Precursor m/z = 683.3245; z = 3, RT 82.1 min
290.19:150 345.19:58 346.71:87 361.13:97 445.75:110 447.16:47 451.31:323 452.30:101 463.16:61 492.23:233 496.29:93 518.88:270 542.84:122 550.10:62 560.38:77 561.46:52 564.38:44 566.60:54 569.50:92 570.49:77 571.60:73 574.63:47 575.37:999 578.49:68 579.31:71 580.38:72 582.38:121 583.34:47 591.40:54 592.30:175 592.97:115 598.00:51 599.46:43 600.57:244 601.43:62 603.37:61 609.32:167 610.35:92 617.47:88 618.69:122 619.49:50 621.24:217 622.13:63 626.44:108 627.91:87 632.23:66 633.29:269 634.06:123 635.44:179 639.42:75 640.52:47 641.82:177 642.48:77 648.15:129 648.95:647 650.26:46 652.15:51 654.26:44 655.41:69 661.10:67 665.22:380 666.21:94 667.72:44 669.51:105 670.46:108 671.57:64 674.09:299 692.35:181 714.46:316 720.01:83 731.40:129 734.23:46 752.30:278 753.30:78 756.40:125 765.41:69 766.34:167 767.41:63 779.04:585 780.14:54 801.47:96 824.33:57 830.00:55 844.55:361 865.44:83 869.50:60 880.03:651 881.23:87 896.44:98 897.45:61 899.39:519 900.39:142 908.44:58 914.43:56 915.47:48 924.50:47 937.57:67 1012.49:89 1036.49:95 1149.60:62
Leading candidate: [TMTpro]-NC[Carbamidomethyl]ISEQLFMEMADR [high, 99%]
Calculated monoisotopic mass: 2046.9498 Da; Error: +0.9 ppm; Bond coverage: 12 of 13; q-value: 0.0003; Source protein: Alpha-N-acetylgalactosaminidase (NAGA, P17050)
Matched peaks: 290.19 is y2, 361.13 is y3, 492.23 is y4, 621.24 is y5, 752.30 is y6, 899.39 is y7, 1012.49 is y8, 635.44 is y10^2, 579.31 is b2, 692.35 is b3, 908.44 is b5, 1036.49 is b6, 1149.60 is b7, 575.37 is b7^2, 648.95 is b8^2, 714.46 is b9^2, 779.04 is b10^2, 844.55 is b11^2, 880.03 is b12^2, 937.57 is b13^2, 626.44 is y10-H2O^2, 622.13 is y5 13C, 753.30 is y6 13C, 900.39 is y7 13C

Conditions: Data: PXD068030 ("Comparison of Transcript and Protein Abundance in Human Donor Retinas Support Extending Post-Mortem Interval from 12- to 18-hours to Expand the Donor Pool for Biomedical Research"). This sample is of Homo sapiens origin. Experimental condition: material: retina (macular punch inferior to fovea); mixed in multiplex: post-mortem interval 12 h and 18 h, 7 donors; fraction: high pH fraction 23% acetonitrile. Proteolysis: trypsin. Acquisition details: instrument Orbitrap Eclipse, fragmentation CID. Fragments were measured at unit resolution, so match them within 0.5 m/z.